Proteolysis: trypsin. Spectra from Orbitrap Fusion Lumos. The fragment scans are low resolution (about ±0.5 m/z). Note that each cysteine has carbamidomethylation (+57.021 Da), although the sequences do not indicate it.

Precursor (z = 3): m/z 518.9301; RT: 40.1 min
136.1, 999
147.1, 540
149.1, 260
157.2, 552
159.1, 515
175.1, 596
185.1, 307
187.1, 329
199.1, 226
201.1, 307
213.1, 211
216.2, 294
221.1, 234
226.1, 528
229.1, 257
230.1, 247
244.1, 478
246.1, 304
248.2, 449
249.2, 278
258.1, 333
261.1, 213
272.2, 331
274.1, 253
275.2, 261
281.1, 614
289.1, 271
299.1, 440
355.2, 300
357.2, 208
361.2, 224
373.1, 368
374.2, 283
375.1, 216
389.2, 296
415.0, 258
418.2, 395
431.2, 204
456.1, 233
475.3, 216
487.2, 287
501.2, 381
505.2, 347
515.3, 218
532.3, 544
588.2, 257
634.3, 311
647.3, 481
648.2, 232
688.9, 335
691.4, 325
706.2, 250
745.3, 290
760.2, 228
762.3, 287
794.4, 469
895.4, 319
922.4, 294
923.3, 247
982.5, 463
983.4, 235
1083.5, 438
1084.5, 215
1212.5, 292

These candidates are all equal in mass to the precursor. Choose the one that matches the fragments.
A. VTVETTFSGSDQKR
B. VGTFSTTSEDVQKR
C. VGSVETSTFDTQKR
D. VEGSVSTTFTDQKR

(C)
b and y ions matched: 7 for A, 6 for B, 12 for C and 10 for D.

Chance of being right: 99%
Identified fragments: y1 at 175.1 | y3 at 431.2 | y4 at 532.3 | y5 at 647.3 | y6 at 794.4 | y7 at 895.4 | y7^3 at 299.1 | y8 at 982.5 | y9 at 1083.5 | y10 at 1212.5 | b2 at 157.2 | b3 at 244.1 | y4-17 at 515.3 | b3-18 at 226.1 | a3 or y3^2 at 216.2 | y5+i at 648.2 | y8+i at 983.4 | y9+i at 1084.5